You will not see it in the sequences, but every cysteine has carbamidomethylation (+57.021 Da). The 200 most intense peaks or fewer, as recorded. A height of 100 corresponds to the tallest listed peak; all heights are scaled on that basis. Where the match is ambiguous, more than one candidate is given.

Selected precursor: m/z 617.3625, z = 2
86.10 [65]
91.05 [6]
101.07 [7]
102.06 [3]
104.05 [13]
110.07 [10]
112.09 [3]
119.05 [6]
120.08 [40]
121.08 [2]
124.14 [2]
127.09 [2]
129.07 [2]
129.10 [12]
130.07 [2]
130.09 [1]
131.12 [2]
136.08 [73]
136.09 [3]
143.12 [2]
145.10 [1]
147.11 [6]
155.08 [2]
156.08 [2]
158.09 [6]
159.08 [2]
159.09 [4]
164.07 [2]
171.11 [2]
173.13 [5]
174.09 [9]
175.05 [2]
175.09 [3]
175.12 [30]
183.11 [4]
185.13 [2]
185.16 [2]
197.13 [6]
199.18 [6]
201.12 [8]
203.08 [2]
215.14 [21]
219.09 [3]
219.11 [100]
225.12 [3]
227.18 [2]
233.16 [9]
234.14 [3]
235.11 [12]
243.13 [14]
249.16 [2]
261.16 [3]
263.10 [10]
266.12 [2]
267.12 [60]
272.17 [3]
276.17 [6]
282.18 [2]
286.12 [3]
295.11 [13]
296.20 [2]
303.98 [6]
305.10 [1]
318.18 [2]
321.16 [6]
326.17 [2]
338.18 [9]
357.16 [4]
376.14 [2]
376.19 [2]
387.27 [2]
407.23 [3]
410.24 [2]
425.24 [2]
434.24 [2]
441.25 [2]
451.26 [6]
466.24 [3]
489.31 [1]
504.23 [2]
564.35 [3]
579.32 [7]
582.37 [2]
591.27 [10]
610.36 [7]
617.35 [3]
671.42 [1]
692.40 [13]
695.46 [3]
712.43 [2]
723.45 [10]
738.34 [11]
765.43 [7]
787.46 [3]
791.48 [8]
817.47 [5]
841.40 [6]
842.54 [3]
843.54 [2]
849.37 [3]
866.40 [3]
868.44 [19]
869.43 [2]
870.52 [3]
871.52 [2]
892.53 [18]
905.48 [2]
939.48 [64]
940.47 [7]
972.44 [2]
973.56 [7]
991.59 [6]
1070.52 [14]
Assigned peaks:
m/z 175.12: y1+
m/z 338.18: y2+
m/z 466.24: y3+
m/z 579.32: y4+
m/z 692.40: y5+
m/z 791.48: y6+
m/z 892.53: y7+
m/z 991.59: y8+
m/z 243.13: b2+
m/z 158.09: y1-NH3+
m/z 321.16: y2-NH3+
m/z 225.12: b2-H2O+
m/z 425.24: b4-H2O+
m/z 102.06: a1+
m/z 215.14: a2+
m/z 86.10: imm L/I
m/z 101.07: imm Q
m/z 112.09: imm R-NH3
m/z 136.08: imm Y
Leading candidate: ELVTVLLQYR - 99%
PTMs: none
Molecular formula: C57H96N14O16
Calculated mass: 1232.7129 Da
Matched intensity: 31%
Protein match: Acyl-CoA-binding domain-containing protein 6 (ACBD6, A0ABI7WCB5)

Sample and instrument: Sample origin: Felis catus. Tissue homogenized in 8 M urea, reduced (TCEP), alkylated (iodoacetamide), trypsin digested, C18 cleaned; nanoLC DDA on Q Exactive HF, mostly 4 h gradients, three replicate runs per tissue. Sample details: material: brain tissue; health: healthy. Digest: trypsin. Acquisition: HCD on Q Exactive HF.